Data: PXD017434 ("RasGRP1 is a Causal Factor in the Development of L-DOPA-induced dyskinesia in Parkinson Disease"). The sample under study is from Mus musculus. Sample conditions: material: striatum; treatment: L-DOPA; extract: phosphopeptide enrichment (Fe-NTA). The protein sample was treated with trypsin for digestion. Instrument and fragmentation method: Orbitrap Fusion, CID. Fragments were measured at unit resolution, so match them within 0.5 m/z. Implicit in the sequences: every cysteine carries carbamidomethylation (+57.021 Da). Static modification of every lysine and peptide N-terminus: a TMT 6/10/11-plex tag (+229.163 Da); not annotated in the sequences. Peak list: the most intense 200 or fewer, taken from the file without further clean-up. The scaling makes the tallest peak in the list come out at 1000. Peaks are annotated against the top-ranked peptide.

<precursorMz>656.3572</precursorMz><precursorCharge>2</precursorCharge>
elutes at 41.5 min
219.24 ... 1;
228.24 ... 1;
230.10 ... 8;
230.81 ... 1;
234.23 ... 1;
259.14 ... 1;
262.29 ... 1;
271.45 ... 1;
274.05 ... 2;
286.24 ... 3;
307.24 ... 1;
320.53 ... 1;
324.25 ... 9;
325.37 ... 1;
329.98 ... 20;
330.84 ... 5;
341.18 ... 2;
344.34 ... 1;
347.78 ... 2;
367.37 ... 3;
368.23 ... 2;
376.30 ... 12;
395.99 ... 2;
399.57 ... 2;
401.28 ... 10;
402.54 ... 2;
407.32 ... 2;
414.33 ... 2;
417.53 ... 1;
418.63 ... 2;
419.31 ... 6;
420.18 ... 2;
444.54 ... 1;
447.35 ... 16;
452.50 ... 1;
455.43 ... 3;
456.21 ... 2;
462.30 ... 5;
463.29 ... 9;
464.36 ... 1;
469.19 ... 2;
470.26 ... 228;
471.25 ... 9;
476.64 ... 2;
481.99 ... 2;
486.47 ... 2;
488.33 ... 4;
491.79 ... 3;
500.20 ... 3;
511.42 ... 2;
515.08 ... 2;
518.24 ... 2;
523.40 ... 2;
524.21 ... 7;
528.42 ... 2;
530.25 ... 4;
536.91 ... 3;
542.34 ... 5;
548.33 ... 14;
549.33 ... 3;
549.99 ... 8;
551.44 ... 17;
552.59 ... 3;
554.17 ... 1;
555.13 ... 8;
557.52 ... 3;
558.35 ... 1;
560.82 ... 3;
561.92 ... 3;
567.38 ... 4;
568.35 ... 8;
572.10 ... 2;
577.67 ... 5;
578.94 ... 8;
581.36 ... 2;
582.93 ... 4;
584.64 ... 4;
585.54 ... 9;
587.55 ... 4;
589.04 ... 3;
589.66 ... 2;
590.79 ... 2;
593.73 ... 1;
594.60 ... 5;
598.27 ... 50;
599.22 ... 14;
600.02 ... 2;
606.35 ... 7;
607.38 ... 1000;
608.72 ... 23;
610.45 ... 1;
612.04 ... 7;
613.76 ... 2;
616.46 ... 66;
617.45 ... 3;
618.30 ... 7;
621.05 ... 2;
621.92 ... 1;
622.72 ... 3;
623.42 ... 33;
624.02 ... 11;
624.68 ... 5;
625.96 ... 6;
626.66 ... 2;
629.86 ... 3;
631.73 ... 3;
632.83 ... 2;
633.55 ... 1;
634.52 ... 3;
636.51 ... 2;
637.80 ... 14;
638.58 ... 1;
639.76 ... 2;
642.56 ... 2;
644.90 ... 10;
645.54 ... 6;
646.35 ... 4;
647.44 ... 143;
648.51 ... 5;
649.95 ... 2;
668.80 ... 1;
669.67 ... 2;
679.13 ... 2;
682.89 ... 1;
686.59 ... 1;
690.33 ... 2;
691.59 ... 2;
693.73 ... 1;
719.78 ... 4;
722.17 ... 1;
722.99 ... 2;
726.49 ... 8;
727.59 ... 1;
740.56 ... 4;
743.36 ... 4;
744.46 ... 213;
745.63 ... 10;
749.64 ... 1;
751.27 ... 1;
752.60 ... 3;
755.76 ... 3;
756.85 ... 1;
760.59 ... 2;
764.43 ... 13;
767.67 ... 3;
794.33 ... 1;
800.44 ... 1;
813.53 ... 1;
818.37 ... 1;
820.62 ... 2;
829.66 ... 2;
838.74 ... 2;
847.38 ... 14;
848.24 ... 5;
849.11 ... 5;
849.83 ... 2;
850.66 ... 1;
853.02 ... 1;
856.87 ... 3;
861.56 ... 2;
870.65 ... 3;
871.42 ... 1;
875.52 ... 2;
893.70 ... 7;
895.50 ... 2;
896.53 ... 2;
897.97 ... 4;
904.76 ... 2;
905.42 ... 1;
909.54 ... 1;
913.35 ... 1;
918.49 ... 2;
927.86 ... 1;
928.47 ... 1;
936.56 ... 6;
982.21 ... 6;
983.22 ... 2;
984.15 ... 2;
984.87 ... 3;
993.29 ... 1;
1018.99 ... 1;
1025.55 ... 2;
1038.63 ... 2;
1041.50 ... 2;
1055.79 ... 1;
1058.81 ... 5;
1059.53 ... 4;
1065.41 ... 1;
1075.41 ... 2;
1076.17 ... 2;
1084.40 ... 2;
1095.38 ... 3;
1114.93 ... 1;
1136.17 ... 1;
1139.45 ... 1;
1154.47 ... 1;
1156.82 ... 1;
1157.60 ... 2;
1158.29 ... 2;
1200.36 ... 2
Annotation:
647.44: y4
744.46: y5
470.26: b3-98
607.38: prec-98^2
471.25: b3-98 isotope
648.51: y4 isotope
745.63: y5 isotope
Candidate: GNS[+79.9663]PVTAK (99%)
PTMs: phosphorylation on S3; Theoretical neutral mass: 1310.7001 Da; Matched intensity: 66%; Cleavages seen: 2 of 7; Measured neutral mass: 1310.700 Da; Order taken from the database: G1-S3, V5-K8